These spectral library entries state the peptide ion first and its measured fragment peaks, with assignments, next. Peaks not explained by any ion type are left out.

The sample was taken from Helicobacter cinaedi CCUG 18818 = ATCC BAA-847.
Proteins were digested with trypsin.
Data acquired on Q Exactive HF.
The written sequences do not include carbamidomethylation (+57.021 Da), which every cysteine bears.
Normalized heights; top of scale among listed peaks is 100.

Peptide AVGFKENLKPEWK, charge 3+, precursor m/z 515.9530
102.055 4 immonium E
120.081 18 immonium F
129.102 100 y1-H2O
130.087 14 y1-NH3
143.118 85 a2
147.113 18 y1
159.091 8 immonium W
171.113 15 b2
199.108 4 internal-PE-CO
227.102 15 internal-PE
228.134 5 b3
276.170 4 internal-FK
315.180 5 y2-H2O
316.164 5 y2-NH3
333.192 40 y2
413.180 9 internal-PEW
444.224 9 y3-H2O
462.235 11 y3
485.272 4 internal-KENL
492.274 3 y12+++
541.280 6 y4-H2O
559.288 55 y4
586.328 10 y9++
659.861 4 y10++
679.862 4 y11-NH3++
687.383 8 y5
688.375 23 y11++
746.388 4 b7
914.507 9 y7
1025.550 4 y8-H2O
1026.529 3 y8-NH3
1043.551 18 y8
Posterior probability: 0.99

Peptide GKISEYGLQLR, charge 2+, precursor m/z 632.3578
136.076 6 immonium Y
143.118 2 internal-GL-CO
158.093 1 y1-NH3
169.097 6 b2-NH3
171.112 2 internal-GL
173.129 2 internal-IS-CO
175.119 10 y1
186.124 48 b2
201.124 2 internal-IS
271.213 3 a3
281.197 19 b3-H2O
288.202 2 y2
299.207 18 b3
386.242 3 b4
399.235 3 y3-NH3
416.263 3 y3
515.287 3 b5
529.345 3 y4
586.368 20 y5
603.849 2 y10++
732.403 2 y6-NH3
749.431 34 y6
860.459 2 y7-H2O
878.473 20 y7
947.498 4 y8-H2O
965.505 100 y8
1060.583 2 y9-H2O
1061.571 2 y9-NH3
1078.589 52 y9
Posterior probability: 0.99